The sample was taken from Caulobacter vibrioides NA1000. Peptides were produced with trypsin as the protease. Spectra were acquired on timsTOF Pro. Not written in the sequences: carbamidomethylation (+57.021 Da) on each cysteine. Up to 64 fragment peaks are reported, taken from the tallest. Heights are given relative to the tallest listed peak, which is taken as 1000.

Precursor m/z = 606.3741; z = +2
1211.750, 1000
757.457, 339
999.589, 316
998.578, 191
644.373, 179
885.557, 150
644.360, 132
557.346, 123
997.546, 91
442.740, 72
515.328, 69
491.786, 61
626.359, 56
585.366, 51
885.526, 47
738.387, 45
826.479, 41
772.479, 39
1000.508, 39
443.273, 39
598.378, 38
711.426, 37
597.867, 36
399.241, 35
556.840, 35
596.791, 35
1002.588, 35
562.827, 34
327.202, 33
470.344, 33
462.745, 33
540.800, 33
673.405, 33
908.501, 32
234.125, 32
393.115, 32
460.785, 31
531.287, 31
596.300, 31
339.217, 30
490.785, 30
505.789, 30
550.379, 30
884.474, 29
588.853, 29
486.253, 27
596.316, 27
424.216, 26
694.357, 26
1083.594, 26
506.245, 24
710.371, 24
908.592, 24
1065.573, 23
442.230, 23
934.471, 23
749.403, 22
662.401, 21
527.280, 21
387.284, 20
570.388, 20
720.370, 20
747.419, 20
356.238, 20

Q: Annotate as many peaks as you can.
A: 515.328 is y4; 644.373 is y5; 757.457 is y6; 885.557 is y7; 443.273 is y7^2+; 999.589 is y8; 556.840 is y9^2+; 327.202 is b3; 626.359 is y5-18; 491.786 is y8-17^2+; 550.379 is b5-18; 460.785 is b8-18^2+; 597.867 is precursor-17^2+; 1211.750 is precursor

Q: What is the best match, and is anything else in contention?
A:
#1 VLNKIEQIVR, 0.99